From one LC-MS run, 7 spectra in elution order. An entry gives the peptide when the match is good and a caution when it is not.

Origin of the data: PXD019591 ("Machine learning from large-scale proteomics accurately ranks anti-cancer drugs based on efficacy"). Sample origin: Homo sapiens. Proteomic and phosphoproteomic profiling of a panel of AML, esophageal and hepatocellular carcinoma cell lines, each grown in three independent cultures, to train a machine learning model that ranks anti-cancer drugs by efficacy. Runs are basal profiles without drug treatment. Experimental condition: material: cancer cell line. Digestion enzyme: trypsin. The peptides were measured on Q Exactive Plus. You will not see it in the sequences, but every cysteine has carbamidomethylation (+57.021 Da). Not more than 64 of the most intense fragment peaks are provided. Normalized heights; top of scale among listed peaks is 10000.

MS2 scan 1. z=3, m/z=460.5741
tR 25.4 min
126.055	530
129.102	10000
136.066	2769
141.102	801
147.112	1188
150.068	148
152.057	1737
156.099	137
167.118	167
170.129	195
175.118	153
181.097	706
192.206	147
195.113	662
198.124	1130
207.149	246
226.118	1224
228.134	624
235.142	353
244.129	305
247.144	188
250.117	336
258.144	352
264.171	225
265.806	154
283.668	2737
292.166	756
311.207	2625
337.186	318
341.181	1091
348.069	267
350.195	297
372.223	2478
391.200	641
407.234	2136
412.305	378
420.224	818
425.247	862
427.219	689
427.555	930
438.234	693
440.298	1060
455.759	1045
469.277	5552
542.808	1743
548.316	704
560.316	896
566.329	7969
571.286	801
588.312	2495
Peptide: S[Phospho]KLNYKPPPQK
Assignment confidence: 0.99
Close rivals: none close
PTMs: phosphorylation on S1; Formula: C60H99N16O19P; Backbone bonds with an ion: 5 of 10; Termini: one end was not made by the enzyme
Explained peaks:
126.055	530 (?)
129.102	10000 (y1-H2O)
136.066	2769 (?)
141.102	801 (?)
147.112	1188 (y1)
150.068	148 (?)
152.057	1737 (?)
156.099	137 (?)
167.118	167 (int(PP-CO))
170.129	195 (?)
175.118	153 (?)
181.097	706 (?)
192.206	147 (?)
195.113	662 (int(PP))
198.124	1130 (b2-H3PO4)
207.149	246 (?)
226.118	1224 (int(PQ))
228.134	624 (int(LN))
235.142	353 (y4^2)
244.129	305 (?)
247.144	188 (?)
250.117	336 (?)
258.144	352 (y2-NH3)
264.171	225 (int(YK-CO))
265.806	154 (?)
283.668	2737 (y5^2)
292.166	756 (int(YK))
311.207	2625 (b3-H3PO4)
337.186	318 (?)
341.181	1091 (?)
348.069	267 (?)
350.195	297 (?)
372.223	2478 (y3)
391.200	641 (int(LNY))
407.234	2136 (b7-H3PO4^2)
412.305	378 (?)
420.224	818 (int(PPPQ))
425.247	862 (b4-H3PO4)
427.219	689 (?)
427.555	930 (?)
438.234	693 (?)
440.298	1060 (?)
455.759	1045 (b8-H3PO4^2)
469.277	5552 (y4)
542.808	1743 (y9^2)
548.316	704 (?)
560.316	896 (?)
566.329	7969 (y5)
571.286	801 (?)
588.312	2495 (b5-H3PO4)

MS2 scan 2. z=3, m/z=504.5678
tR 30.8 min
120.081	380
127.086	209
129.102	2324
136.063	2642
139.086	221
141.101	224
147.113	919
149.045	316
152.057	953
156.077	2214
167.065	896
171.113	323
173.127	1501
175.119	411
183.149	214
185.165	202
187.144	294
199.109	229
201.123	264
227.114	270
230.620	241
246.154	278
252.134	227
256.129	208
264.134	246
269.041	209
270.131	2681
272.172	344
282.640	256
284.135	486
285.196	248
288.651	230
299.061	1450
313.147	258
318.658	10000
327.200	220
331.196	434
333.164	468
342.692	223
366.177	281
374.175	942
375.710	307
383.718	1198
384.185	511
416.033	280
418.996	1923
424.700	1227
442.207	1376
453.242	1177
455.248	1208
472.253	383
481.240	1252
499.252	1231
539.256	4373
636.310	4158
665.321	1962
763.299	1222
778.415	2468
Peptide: TPKDS[Phospho]PGIPPSAGAH
Assignment confidence: 0.98
Close rivals: none close
PTMs: phosphorylation on S5; Formula: C62H99N18O24P; Backbone bonds with an ion: 9 of 14; Termini: one end was not made by the enzyme
Explained peaks:
120.081	380 (?)
127.086	209 (?)
129.102	2324 (?)
136.063	2642 (?)
139.086	221 (?)
141.101	224 (?)
147.113	919 (?)
149.045	316 (?)
152.057	953 (?)
156.077	2214 (y1)
167.065	896 (?)
171.113	323 (a2)
173.127	1501 (?)
175.119	411 (?)
183.149	214 (?)
185.165	202 (?)
187.144	294 (?)
199.109	229 (b2)
201.123	264 (?)
227.114	270 (y2)
230.620	241 (?)
246.154	278 (?)
252.134	227 (?)
256.129	208 (b5-H3PO4^2)
264.134	246 (?)
269.041	209 (?)
270.131	2681 (y6^2)
272.172	344 (?)
282.640	256 (?)
284.135	486 (y3)
285.196	248 (?)
288.651	230 (?)
299.061	1450 (?)
313.147	258 (?)
318.658	10000 (y7^2)
327.200	220 (b3)
331.196	434 (?)
333.164	468 (b7-H3PO4^2)
342.692	223 (?)
366.177	281 (?)
374.175	942 (?)
375.710	307 (?)
383.718	1198 (?)
384.185	511 (int(PSAGA))
416.033	280 (?)
418.996	1923 (?)
424.700	1227 (?)
442.207	1376 (y5)
453.242	1177 (?)
455.248	1208 (?)
472.253	383 (?)
481.240	1252 (int(PPSAGA))
499.252	1231 (?)
539.256	4373 (y6)
636.310	4158 (y7)
665.321	1962 (b7-H3PO4)
763.299	1222 (b7)
778.415	2468 (b8-H3PO4)

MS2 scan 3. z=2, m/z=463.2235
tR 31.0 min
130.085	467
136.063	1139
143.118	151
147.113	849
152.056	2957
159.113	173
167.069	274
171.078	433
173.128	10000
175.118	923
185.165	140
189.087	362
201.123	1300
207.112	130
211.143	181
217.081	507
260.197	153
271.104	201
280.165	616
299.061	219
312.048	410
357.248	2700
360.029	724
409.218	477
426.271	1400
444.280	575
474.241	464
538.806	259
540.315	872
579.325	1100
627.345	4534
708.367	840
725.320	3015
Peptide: SLSNS[Phospho]PIK
Assignment confidence: 0.65
Close rivals: SLS[Phospho]NSPIK (0.35)
Explained peaks for the leading candidate:
130.085	467 (y1-NH3)
136.063	1139 (?)
143.118	151 (?)
147.113	849 (y1)
152.056	2957 (?)
159.113	173 (?)
167.069	274 (?)
171.078	433 (?)
173.128	10000 (a2)
175.118	923 (?)
185.165	140 (?)
189.087	362 (?)
201.123	1300 (b2)
207.112	130 (?)
211.143	181 (int(PI))
217.081	507 (?)
260.197	153 (y2)
271.104	201 (?)
280.165	616 (?)
299.061	219 (?)
312.048	410 (?)
357.248	2700 (y3)
360.029	724 (?)
409.218	477 (?)
426.271	1400 (y4-H3PO4)
444.280	575 (?)
474.241	464 (?)
538.806	259 (?)
540.315	872 (y5-H3PO4)
579.325	1100 (?)
627.345	4534 (y6-H3PO4)
708.367	840 (?)
725.320	3015 (y6)

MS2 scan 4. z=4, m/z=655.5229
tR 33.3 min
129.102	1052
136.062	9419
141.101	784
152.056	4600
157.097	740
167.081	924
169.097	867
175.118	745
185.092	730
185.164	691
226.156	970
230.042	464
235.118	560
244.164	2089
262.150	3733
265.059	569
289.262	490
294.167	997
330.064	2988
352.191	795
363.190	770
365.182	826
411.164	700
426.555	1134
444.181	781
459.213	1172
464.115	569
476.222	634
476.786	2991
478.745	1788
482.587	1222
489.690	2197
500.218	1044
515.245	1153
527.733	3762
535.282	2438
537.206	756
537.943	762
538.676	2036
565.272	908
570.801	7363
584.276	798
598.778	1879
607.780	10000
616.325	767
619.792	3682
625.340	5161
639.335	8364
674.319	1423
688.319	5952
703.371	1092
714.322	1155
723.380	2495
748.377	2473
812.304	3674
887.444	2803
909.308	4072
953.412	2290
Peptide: RHS[Phospho]ASNLHALAHPAPS[Phospho]PGSCS[Phospho]PK
Assignment confidence: 0.55
Close rivals: RHSAS[Phospho]NLHALAHPAPS[Phospho]PGSCS[Phospho]PK (0.35)
Explained peaks for the leading candidate:
129.102	1052 (y1-H2O)
136.062	9419 (?)
141.101	784 (int(PA-CO))
152.056	4600 (?)
157.097	740 (y3-H3PO4^2)
167.081	924 (?)
169.097	867 (int(PA))
175.118	745 (?)
185.092	730 (?)
185.164	691 (?)
226.156	970 (y2-H2O)
230.042	464 (?)
235.118	560 (int(HP))
244.164	2089 (y2)
262.150	3733 (?)
265.059	569 (int(PS[Phospho]))
289.262	490 (?)
294.167	997 (b2)
330.064	2988 (?)
352.191	795 (?)
363.190	770 (b3-H3PO4)
365.182	826 (?)
411.164	700 (y3)
426.555	1134 (?)
444.181	781 (?)
459.213	1172 (b12^3)
464.115	569 (?)
476.222	634 (?)
476.786	2991 (?)
478.745	1788 (b9-H3PO4^2)
482.587	1222 (?)
489.690	2197 (y9-H3PO4^2)
500.218	1044 (?)
515.245	1153 (b14^3)
527.733	3762 (b9^2)
535.282	2438 (b10-H3PO4^2)
537.206	756 (?)
537.943	762 (?)
538.676	2036 (y9^2)
565.272	908 (?)
570.801	7363 (b11-H3PO4^2)
584.276	798 (b10^2)
598.778	1879 (?)
607.780	10000 (?)
616.325	767 (?)
619.792	3682 (b11^2)
625.340	5161 (?)
639.335	8364 (b12-H3PO4^2)
674.319	1423 (?)
688.319	5952 (b12^2)
703.371	1092 (?)
714.322	1155 (y7-H3PO4)
723.380	2495 (b14-H3PO4^2)
748.377	2473 (b7-H3PO4)
812.304	3674 (y7)
887.444	2803 (?)
909.308	4072 (?)
953.412	2290 (?)

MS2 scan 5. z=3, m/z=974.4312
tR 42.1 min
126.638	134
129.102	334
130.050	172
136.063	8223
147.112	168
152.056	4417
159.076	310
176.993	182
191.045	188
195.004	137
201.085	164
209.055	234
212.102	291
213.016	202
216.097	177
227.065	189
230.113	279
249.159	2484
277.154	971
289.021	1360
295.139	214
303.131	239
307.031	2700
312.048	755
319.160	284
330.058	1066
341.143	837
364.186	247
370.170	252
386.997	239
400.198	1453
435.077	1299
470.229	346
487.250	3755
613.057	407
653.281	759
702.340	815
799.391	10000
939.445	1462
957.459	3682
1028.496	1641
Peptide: YISNTFS[Phospho]PSKAEGDSAGTAGTPGGTPAGDK
Assignment confidence: 0.50
Close rivals: YISNTFSPSKAEGDS[Phospho]AGTAGTPGGTPAGDK (0.20); YISNTFSPS[Phospho]KAEGDSAGTAGTPGGTPAGDK (0.10); YISNT[Phospho]FSPSKAEGDSAGTAGTPGGTPAGDK (0.05); none of these (0.15)
Explained peaks for the leading candidate:
126.638	134 (?)
129.102	334 (y1-H2O)
130.050	172 (?)
136.063	8223 (?)
147.112	168 (y1)
152.056	4417 (?)
159.076	310 (int(SA))
176.993	182 (?)
191.045	188 (?)
195.004	137 (?)
201.085	164 (int(AE))
209.055	234 (?)
212.102	291 (int(PGG))
213.016	202 (?)
216.097	177 (int(NT))
227.065	189 (?)
230.113	279 (int(AGT))
249.159	2484 (a2)
277.154	971 (b2)
289.021	1360 (?)
295.139	214 (?)
303.131	239 (int(SNT))
307.031	2700 (?)
312.048	755 (?)
319.160	284 (y3)
330.058	1066 (?)
341.143	837 (int(PAGD))
364.186	247 (b3)
370.170	252 (?)
386.997	239 (?)
400.198	1453 (y9^2)
435.077	1299 (?)
470.229	346 (?)
487.250	3755 (y5)
613.057	407 (?)
653.281	759 (?)
702.340	815 (y8)
799.391	10000 (y9)
939.445	1462 (y11-H2O)
957.459	3682 (y11)
1028.496	1641 (y12)

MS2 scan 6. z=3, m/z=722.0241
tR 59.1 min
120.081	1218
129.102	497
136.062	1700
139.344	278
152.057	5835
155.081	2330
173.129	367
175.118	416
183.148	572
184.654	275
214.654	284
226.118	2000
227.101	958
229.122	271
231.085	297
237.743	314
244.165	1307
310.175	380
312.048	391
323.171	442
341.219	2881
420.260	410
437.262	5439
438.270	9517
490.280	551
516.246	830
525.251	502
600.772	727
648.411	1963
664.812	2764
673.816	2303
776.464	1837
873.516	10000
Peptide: ATGDTS[Phospho]PEPELLPGAPLPPPK
Assignment confidence: 0.65
Close rivals: AT[Phospho]GDTSPEPELLPGAPLPPPK (0.15); ATGDT[Phospho]SPEPELLPGAPLPPPK (0.10)
Explained peaks for the leading candidate:
120.081	1218 (?)
129.102	497 (y1-H2O)
136.062	1700 (?)
139.344	278 (?)
152.057	5835 (?)
155.081	2330 (b2-H2O)
173.129	367 (?)
175.118	416 (?)
183.148	572 (?)
184.654	275 (?)
214.654	284 (?)
226.118	2000 (int(PGA))
227.101	958 (int(PE))
229.122	271 (?)
231.085	297 (?)
237.743	314 (?)
244.165	1307 (y2)
310.175	380 (?)
312.048	391 (?)
323.171	442 (int(PGAP))
341.219	2881 (y3)
420.260	410 (y4-H2O)
437.262	5439 (y9^2)
438.270	9517 (y4)
490.280	551 (?)
516.246	830 (?)
525.251	502 (?)
600.772	727 (?)
648.411	1963 (y6)
664.812	2764 (?)
673.816	2303 (?)
776.464	1837 (y8)
873.516	10000 (y9)

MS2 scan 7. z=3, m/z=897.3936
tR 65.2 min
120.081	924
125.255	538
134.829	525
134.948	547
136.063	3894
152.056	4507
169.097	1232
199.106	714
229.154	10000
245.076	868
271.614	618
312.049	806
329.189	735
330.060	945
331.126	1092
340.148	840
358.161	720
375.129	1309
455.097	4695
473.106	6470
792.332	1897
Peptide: EDLAYMNHIMVSVS[Phospho]PPEEHAMPI
Assignment confidence: 0.35
Close rivals: EDLAY[Phospho]MNHIMVSVSPPEEHAMPI (0.15); EDLAYMNHIMVS[Phospho]VSPPEEHAMPI (0.10); none of these (0.40)
Explained peaks for the leading candidate:
120.081	924 (?)
125.255	538 (?)
134.829	525 (?)
134.948	547 (?)
136.063	3894 (?)
152.056	4507 (?)
169.097	1232 (?)
199.106	714 (?)
229.154	10000 (y2)
245.076	868 (b2)
271.614	618 (?)
312.049	806 (?)
329.189	735 (?)
330.060	945 (?)
331.126	1092 (?)
340.148	840 (b3-H2O)
358.161	720 (b3)
375.129	1309 (?)
455.097	4695 (?)
473.106	6470 (?)
792.332	1897 (?)